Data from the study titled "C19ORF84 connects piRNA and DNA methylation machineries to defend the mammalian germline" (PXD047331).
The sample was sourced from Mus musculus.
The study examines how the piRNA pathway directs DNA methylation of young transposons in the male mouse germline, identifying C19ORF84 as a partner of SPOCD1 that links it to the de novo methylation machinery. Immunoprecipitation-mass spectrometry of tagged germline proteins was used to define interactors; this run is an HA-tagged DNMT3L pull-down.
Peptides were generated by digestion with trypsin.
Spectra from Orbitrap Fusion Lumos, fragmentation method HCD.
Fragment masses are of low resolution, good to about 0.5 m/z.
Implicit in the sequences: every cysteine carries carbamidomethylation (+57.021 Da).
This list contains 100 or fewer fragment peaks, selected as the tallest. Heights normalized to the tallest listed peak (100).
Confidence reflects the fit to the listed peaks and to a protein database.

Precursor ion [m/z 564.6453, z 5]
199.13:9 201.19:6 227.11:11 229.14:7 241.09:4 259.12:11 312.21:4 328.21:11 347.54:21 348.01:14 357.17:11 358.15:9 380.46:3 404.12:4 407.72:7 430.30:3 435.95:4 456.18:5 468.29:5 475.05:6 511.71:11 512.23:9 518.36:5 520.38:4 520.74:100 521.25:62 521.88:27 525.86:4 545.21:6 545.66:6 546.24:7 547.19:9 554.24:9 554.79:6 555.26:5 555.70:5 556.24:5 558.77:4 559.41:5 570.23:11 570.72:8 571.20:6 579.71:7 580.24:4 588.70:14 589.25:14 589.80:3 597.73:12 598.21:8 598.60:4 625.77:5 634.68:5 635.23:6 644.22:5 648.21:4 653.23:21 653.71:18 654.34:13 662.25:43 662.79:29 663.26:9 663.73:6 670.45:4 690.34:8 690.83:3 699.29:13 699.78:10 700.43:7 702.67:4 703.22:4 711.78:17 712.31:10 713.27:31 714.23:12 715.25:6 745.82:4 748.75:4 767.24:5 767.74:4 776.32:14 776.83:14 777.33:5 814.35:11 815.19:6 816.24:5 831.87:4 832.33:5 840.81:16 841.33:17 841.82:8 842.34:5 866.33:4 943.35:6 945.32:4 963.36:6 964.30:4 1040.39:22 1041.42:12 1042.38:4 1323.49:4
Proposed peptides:
  EHHPEEGFSGSEVEEVPETPCGSHR (0.99)
Matched intensity: 39%; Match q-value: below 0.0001; Residues whose order the peaks leave open: E1-H3, P4-F8, S9-G10, P20-C21, G22-S23, H24-R25
Annotation: y(2)+ (312.21); y(4)+ (456.18); y(6)+ (713.27); y(6)++ (357.17); y(7)+ (814.35); y(8)+ (943.35); y(9)+ (1040.39); y(9)++ (520.74); y(10)++ (570.23); y(12)++ (699.29); b(3)+ (404.12); b(8)+ (963.36); b(10)++ (554.24); b(11)++ (597.73); b(12)+ (1323.49); b(12)++ (662.25); b(13)++ (711.78); b(14)++ (776.32); b(15)++ (841.33); b(12)-H2O++ (653.23); y(6)+ iso1 (714.23); y(7)+ iso1 (815.19); b(8)+ iso1 (964.30); y(9)+ iso1 (1041.42)